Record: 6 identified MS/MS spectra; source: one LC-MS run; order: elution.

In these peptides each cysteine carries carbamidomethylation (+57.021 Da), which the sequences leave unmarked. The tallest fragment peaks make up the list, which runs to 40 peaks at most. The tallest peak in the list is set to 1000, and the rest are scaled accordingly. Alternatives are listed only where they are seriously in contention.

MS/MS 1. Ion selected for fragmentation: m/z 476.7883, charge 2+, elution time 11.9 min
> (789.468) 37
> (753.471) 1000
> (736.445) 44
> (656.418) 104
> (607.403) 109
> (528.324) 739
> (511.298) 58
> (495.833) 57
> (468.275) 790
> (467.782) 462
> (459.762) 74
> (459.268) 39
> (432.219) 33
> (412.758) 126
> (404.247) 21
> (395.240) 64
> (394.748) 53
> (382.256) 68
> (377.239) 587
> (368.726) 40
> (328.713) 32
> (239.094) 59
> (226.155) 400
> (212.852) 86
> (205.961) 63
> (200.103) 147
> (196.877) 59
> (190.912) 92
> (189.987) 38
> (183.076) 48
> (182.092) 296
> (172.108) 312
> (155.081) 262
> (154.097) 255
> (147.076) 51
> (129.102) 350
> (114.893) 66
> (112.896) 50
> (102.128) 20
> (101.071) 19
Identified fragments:
101.07  a1
147.08  y1
172.11  a2
182.09  b2-H2O
183.08  b2-NH3
200.10  b2
226.16  int(PK)
328.71  y5++
368.73  y6-NH3++
377.24  y6++
382.26  int(KPR)
394.75  b7-H2O++
395.24  b7-NH3++
404.25  y7-NH3++
412.76  y7++
467.78  p-H2O++
468.28  p-NH3++
511.30  y4-NH3
528.32  y4
607.40  int(PKPRK)
656.42  y5
736.45  y6-NH3
753.47  y6
789.47  b7-NH3
Top hit: QAPKPRKQ, 99%
Chemical formula: C41H73N15O11
Calculated monoisotopic mass: 951.5614 Da
Precursor mass error: +0.7 ppm
Share of listed intensity explained: 78%
Source protein: Dermcidin (DCD, P81605)
Protein positions: 54-61
Species: Homo sapiens

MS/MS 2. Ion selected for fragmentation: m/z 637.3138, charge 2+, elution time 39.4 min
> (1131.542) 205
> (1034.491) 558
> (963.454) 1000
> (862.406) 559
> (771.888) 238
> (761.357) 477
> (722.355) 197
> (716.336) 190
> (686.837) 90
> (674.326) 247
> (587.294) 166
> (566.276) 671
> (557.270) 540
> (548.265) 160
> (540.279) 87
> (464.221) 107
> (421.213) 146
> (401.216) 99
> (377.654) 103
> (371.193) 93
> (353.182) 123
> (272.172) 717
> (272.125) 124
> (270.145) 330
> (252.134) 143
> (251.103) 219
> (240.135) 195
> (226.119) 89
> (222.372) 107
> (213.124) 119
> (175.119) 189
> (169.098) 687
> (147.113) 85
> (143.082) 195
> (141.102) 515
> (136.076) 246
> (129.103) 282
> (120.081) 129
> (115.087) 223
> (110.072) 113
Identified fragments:
115.09  a2
141.10  int(AP-CO)
143.08  b2
169.10  int(AP)
175.12  y1
240.14  b3
252.13  int(PAT-H2O)
270.15  int(PAT)
272.17  y2
371.19  int(PATT)
401.22  y3
557.27  y10-H2O++
566.28  y10++
587.29  y4
674.33  y5
761.36  y6
862.41  y7
963.45  y8
1034.49  y9
1131.54  y10
Top hit: AAPATTSSWEPR, 99%
Chemical formula: C55H84N16O19
Calculated monoisotopic mass: 1272.6099 Da
Precursor mass error: +2.5 ppm
Share of listed intensity explained: 73%
Source protein: Membrane-associated phosphatidylinositol transfer protein 1 (PITPNM1, O00562)
Protein positions: 650-661
Species: Homo sapiens

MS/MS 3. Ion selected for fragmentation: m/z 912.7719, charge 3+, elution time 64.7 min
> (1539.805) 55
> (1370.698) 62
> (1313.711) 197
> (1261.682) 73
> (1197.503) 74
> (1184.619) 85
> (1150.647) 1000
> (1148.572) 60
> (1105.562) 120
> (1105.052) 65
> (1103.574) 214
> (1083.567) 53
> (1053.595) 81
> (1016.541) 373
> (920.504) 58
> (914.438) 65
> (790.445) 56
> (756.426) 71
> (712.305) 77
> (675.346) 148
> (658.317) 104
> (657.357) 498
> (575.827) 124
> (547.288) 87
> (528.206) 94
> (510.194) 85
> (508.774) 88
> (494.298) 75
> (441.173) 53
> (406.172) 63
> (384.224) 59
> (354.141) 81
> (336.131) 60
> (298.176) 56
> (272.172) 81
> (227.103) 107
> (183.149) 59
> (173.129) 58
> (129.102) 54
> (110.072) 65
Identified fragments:
110.07  imm(H)
227.10  int(PE)
272.17  y2
298.18  int(PLS)
336.13  b3-H2O
354.14  b3
441.17  b4
508.77  y8++
510.19  b5-H2O
528.21  b5
657.36  y11++
712.31  b13++
790.45  y6
1016.54  y8
1103.57  y9
1105.05  y19++
1105.56  y19++ M+1
1148.57  y20++
1197.50  b11
1313.71  y11
1539.81  y13
Top hit: Q[Deamidated]SHSSPEGKEEPEPLSPELEYIPR, 90%
Chemical formula: C119H182N30O44
Calculated monoisotopic mass: 2735.2926 Da
Precursor mass error: +0.5 ppm
Share of listed intensity explained: 52%
Source protein: Probable thioesterase PNKD (PNKD, Q8N490)
Protein positions: 42-65
Species: Homo sapiens

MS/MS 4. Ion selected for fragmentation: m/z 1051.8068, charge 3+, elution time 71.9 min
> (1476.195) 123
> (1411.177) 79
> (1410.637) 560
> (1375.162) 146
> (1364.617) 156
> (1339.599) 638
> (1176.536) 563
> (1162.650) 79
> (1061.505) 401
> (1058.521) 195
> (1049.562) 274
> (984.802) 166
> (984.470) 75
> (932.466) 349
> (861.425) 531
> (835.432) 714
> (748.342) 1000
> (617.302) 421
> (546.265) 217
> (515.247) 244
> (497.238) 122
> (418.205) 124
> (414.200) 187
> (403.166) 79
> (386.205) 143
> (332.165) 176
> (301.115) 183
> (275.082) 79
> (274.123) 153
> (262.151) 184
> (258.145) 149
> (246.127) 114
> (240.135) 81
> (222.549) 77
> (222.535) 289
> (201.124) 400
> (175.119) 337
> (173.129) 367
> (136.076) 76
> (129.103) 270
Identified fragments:
136.08  imm(Y)
175.12  y1
240.14  b2-H2O
246.13  int(CL-CO)
258.15  b2
274.12  int(CL)
275.08  int(NC)
386.21  b3
418.21  y3
497.24  b4-H2O
515.25  b4
546.27  y4
617.30  y5
748.34  y6
861.43  y7
932.47  y8
984.47  b9
1061.51  y9
1176.54  y10
1339.60  y11
1410.64  y12
Top hit: Q[Deamidated]KQEPLGSDSEGVNCLAYDEAIMAQQDR, 95%
Chemical formula: C129H205N37O51S2
Calculated monoisotopic mass: 3152.4027 Da
Precursor mass error: -1.3 ppm
Share of listed intensity explained: 61%
Source protein: Ubiquitin thioesterase OTUB1 (OTUB1, Q96FW1)
Protein positions: 9-36
Species: Homo sapiens

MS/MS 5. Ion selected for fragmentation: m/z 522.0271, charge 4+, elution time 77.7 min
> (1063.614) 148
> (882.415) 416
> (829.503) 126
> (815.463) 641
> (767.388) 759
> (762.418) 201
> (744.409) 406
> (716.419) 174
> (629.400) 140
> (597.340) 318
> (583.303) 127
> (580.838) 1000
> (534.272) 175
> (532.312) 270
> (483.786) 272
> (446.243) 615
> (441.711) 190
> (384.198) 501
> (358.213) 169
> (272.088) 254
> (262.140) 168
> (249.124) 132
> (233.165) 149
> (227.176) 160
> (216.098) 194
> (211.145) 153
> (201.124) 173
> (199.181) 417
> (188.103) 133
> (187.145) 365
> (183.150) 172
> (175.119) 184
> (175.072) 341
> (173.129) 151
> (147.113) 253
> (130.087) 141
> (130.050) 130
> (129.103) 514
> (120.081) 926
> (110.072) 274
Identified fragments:
110.07  imm(H)
120.08  imm(F)
129.10  y1-H2O
130.09  y1-NH3
147.11  y1
183.15  int(PI-CO)
188.10  int(NT-CO)
201.12  y2-NH3
211.15  int(PI)
216.10  int(NT)
249.12  a2
358.21  int(PIF)
384.20  y7++
441.71  y8++
446.24  y4
583.30  y5
597.34  b5-H2O
744.41  b6-H2O
762.42  b6
767.39  y7
882.42  y8
Top hit: Q[Deamidated]FKPIFLNTIDPSHPMAK, 90%
Chemical formula: C97H149N23O26S
Calculated monoisotopic mass: 2084.0765 Da
Precursor mass error: +1.3 ppm
Share of listed intensity explained: 56%
Source protein: Alanine--tRNA ligase, cytoplasmic (AARS1, P49588)
Protein positions: 48-65
Species: Homo sapiens

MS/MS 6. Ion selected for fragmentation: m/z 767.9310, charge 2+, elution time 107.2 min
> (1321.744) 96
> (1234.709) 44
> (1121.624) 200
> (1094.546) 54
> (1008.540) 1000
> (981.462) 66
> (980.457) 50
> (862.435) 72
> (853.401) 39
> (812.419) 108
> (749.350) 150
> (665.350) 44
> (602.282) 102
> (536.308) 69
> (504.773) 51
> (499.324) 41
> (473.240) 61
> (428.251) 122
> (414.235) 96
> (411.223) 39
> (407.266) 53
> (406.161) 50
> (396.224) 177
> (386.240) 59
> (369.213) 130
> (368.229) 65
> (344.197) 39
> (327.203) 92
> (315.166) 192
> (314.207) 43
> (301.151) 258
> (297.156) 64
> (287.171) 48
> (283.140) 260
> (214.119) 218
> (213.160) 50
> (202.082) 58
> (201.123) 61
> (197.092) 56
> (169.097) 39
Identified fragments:
197.09  b2-NH3
201.12  int(SL)
202.08  int(NS)
214.12  b2
283.14  b3-H2O
297.16  int(NSL-H2O)
301.15  b3
314.21  int(SLL)
315.17  int(NSL)
344.20  int(PVF)
386.24  a4
396.22  b4-H2O
406.16  int(FEE)
407.27  y3
414.24  b4
428.25  int(NSLL)
473.24  int(PVFE)
504.77  y8++
536.31  y4
602.28  int(PVFEE)
665.35  y5
749.35  int(PVFEEF)
812.42  y6
1008.54  y8
1121.62  y9
1234.71  y10
1321.74  y11
Top hit: VNSLLPVFEEFLK, 99%
Chemical formula: C74H115N15O20
Calculated monoisotopic mass: 1533.8443 Da
Precursor mass error: +2.1 ppm
Share of listed intensity explained: 83%
Source protein: Stalled ribosome sensor GCN1 (GCN1, Q92616)
Protein positions: 1292-1304
Species: Homo sapiens

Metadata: The sample was prepared from Homo sapiens. Experimental condition: material: bladder tissue; method: LC-MS/MS, Q Exactive HF. The peptide ions were fragmented by HCD.